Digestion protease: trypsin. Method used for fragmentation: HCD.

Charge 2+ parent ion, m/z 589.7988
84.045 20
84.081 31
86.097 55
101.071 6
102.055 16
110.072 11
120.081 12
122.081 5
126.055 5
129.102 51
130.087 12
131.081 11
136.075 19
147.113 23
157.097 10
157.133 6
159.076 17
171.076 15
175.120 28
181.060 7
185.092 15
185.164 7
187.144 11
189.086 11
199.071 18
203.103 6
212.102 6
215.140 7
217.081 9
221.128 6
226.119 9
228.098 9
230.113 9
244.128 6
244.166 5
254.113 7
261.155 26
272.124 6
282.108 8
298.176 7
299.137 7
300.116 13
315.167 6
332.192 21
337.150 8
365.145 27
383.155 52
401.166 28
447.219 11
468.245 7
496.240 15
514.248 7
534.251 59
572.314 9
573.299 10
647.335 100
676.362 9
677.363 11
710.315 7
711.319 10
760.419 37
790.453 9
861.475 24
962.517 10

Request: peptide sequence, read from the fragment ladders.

The precursor ion (m/z 589.7988, charge 2+) has a neutral mass of 1177.583 Da.

The y ions, taken from the C-terminus, build up from water plus a proton (19.018):
y1 147.113: +128.095 = K
y2 261.155: +114.042 = N
y3 332.192: +71.037 = A
y4 447.219: +115.027 = D
y5 534.251: +87.032 = S
y6 647.335: +113.084 = L/I
y7 760.419: +113.084 = L/I
y8 861.475: +101.056 = T
y9 962.517: +101.042 = T
Subtracting the last y ion from MH+: 216.07 = possibly D + T, or E + S (order not shown)

Together the steps give <gap 216.07>TTLLSDANK, with each open stretch written as its mass. L = Leu or Ile.

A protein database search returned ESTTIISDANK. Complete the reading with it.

Gap 216.07 -> ES (216.075)
The peptide's calculated mass is 1177.583 Da.

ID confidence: 0.99
Assignments: y1 (147.11), y2 (261.16), y3 (332.19), y4 (447.22), y5 (534.25), y6 (647.34), y7 (760.42), y8 (861.48), y9 (962.52), b2 (217.08), y1-18 (129.10), y1-17 (130.09), y2-17 (244.13), y3-17 (315.17), b2-18 (199.07), b3-18 (300.12), b4-18 (401.17), b5-18 (514.25), a1 (102.06), a2 (189.09), internal TT-18 (185.09), internal TI-28 (187.14), internal TT (203.10), internal TI (215.14), imm. E-18 (84.05), imm. K-17 (84.08), imm. L/I (86.10)